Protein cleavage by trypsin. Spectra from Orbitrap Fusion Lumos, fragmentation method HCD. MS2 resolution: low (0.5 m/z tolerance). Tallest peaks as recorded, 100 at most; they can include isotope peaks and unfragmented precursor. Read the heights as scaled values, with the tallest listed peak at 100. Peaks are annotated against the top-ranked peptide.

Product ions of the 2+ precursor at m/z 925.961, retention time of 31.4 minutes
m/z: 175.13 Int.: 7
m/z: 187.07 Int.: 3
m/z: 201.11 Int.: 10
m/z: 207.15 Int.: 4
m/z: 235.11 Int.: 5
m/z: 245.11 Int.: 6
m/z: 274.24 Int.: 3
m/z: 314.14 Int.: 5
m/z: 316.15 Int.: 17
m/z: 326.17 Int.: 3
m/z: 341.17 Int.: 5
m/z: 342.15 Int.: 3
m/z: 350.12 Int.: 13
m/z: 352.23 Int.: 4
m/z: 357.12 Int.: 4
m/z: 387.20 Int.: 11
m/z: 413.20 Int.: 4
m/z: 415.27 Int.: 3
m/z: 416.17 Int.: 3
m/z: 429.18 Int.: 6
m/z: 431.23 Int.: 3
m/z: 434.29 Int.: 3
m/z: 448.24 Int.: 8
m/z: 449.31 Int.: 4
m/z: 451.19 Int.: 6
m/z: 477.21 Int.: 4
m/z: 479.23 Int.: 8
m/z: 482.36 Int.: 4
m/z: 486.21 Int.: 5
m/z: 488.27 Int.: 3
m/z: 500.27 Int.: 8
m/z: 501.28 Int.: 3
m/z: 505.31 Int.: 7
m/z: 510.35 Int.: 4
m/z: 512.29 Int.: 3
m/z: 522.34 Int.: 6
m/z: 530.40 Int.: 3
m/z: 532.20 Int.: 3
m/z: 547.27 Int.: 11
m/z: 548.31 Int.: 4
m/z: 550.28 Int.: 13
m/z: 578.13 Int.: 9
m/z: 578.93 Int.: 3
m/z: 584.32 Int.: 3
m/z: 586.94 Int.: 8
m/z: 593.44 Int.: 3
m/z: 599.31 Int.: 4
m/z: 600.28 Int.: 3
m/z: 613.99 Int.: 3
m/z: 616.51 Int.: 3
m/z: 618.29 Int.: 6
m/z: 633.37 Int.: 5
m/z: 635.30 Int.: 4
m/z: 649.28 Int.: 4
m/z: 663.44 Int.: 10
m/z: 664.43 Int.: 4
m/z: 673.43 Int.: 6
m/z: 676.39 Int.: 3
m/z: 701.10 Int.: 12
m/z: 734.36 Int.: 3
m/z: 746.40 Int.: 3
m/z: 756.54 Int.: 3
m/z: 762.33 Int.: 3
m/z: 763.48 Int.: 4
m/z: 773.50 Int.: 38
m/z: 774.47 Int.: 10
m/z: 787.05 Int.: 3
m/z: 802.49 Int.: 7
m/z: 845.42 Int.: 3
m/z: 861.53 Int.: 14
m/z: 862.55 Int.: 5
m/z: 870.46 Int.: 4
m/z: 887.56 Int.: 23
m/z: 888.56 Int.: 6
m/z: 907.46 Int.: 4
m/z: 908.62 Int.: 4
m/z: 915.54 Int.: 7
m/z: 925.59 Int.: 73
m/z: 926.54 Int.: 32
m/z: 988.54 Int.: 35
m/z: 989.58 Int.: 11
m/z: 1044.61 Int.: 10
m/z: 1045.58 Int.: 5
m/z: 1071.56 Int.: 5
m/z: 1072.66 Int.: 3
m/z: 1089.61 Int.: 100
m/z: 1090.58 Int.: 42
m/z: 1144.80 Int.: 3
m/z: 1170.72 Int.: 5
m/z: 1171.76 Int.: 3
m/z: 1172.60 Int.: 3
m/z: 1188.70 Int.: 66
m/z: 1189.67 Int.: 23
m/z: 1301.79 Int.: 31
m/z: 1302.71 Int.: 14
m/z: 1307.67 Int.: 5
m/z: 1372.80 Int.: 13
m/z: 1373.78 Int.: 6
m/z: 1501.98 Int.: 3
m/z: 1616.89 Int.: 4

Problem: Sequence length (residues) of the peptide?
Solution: 17 amino acid residues.

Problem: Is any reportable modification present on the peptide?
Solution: Nope.

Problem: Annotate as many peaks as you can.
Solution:
* 175.13 = y1
* 207.15 = a2
* 235.11 = b2
* 274.24 = y2
* 350.12 = b3
* 431.23 = y4-NH3
* 448.24 = y4
* 451.19 = a4
* 479.23 = b4
* 522.34 = a5
* 530.40 = y5-NH3
* 532.20 = b5-H2O
* 547.27 = y5
* 548.31 = y5 M+1
* 550.28 = b5
* 635.30 = a6
* 663.44 = b6
* 664.43 = b6 M+1
* 676.39 = y6
* 734.36 = a7
* 756.54 = y7-NH3
* 762.33 = b7
* 773.50 = y7
* 774.47 = y7 M+1
* 845.42 = b8-H2O
* 870.46 = y8-NH3
* 887.56 = y8
* 888.56 = y8 M+1
* 988.54 = y9
* 989.58 = y9 M+1
* 1071.56 = y10-H2O
* 1089.61 = y10
* 1090.58 = y10 M+1
* 1170.72 = y11-H2O
* 1188.70 = y11
* 1189.67 = y11 M+1
* 1301.79 = y12
* 1302.71 = y12 M+1
* 1372.80 = y13
* 1373.78 = y13 M+1
* 1501.98 = y14
* 1616.89 = y15

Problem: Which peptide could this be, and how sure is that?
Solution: YADEALVTTNPEVSSVR - 99%

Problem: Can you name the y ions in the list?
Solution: y1, y2, y4, y5, y6, y7, y8, y9, y10, y11, y12, y13, y14 and y15.

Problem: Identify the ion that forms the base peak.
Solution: You are looking at y10 at m/z 1089.61, which corresponds to the last 10 residues (TTNPEVSSVR), charge 1+.